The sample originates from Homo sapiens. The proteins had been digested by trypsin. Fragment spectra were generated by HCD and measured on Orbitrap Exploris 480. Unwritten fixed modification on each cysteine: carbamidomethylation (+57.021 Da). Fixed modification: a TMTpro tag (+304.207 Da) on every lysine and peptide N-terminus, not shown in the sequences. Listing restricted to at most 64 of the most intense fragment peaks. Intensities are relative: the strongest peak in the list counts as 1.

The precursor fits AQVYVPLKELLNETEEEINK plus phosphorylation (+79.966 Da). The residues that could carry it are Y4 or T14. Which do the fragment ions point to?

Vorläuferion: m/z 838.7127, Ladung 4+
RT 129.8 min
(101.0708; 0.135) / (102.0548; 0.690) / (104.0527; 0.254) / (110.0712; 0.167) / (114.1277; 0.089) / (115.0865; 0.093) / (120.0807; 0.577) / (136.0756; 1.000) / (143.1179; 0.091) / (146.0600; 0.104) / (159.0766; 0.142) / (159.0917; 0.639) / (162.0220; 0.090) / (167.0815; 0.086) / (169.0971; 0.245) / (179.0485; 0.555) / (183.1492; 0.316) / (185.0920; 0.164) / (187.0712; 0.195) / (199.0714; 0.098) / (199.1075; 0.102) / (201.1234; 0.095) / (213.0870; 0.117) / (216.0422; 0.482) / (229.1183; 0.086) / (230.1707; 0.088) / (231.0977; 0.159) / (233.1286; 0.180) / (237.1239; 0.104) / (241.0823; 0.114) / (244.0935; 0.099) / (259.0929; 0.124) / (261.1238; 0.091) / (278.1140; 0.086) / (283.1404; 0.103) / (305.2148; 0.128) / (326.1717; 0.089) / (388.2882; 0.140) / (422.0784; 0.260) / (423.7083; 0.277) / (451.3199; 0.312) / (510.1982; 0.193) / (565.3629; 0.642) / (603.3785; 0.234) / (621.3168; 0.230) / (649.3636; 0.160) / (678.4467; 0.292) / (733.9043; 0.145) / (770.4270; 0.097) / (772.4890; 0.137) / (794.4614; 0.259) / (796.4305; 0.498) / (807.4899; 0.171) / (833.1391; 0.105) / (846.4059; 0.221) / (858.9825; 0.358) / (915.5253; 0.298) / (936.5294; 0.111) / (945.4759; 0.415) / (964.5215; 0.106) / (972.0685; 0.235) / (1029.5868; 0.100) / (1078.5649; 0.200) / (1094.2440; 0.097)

The site is Y4, that is, AQVY(+79.97)VPLKELLNETEEEINK. The ions b9++ at 858.9825, b10++ at 915.5253 and b5 at 945.4759 fit Y4 and not T14.

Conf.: 0.99
Ions assigned:
mz,ion
451.3199,y1
565.3629,y2
678.4467,y3
807.4899,y4
936.5294,y5
603.3785,b3
846.4059,b4
945.4759,b5
794.4614,b8++
858.9825,b9++
915.5253,b10++
972.0685,b11++
772.4890,internal PLKE
101.0708,immonium Q
102.0548,immonium E
136.0756,immonium Y
216.0422,immonium Y(ph)
305.2148,cleaved tag